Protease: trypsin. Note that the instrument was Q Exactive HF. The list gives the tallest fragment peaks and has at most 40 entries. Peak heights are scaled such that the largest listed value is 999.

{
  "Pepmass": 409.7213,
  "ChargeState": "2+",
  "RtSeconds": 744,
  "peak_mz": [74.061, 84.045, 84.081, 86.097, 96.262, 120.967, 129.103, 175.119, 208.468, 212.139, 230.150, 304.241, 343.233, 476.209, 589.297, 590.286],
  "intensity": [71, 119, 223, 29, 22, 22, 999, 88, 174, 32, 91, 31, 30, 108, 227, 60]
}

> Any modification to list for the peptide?
None to report.

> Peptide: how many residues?
7 residues long.

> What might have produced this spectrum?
{"TKLGDER": "fairly high"}

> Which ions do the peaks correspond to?
175.119 → y1
476.209 → y4
589.297 → y5
230.150 → b2
343.233 → b3
212.139 → b2-H2O
74.061 → a1
84.045 → immonium E-H2O
84.081 → immonium K-NH3
86.097 → immonium L/I

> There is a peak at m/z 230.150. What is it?
m/z 230.150 is due to b2, that is, the first 2 residues (TK), charge 1+.